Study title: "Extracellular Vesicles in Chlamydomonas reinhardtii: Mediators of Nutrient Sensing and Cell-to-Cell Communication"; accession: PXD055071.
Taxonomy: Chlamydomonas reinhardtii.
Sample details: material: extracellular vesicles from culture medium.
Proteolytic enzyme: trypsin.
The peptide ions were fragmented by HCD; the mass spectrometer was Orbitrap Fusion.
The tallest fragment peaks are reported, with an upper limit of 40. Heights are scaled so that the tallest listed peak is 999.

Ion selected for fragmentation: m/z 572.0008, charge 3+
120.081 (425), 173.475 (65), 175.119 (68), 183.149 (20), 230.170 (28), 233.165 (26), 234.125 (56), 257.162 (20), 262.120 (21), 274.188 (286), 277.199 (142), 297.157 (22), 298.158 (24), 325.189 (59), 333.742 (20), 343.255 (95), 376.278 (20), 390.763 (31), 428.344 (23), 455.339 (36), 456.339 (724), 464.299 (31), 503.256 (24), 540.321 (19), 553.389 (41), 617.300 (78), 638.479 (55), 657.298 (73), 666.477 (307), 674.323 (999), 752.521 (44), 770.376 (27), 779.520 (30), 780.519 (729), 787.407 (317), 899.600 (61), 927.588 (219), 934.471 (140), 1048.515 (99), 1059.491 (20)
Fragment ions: {"y1 +R": 175.12, "y2 +V": 274.19, "y4 +ND": 503.26, "y5 +N": 617.30, "y6 +G": 674.32, "y7 +I": 787.41, "y8 +F": 934.47, "y9 +N": 1048.52, "b1 +(tmt)-L": 343.26, "b2 +L": 456.34, "b3 +P": 553.39, "b4 +I": 666.48, "b5 +N": 780.52, "b6 +F": 927.59, "y2-NH3": 257.16, "y6-NH3": 657.30, "y7-NH3": 770.38, "a2": 428.34, "a4": 638.48, "a5": 752.52, "int NF-CO": 234.13, "int NF": 262.12, "int PIN": 325.19, "immonium F": 120.08, "whole tag": 230.17}
Proposed peptide: (tmt)-LLPINFIGNNDVR - 0.99
Calculated monoisotopic mass: 1712.9776 Da
Explained intensity: 90%
Bonds covered: 11 of 12
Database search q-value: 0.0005
Neutral mass: 1712.981 Da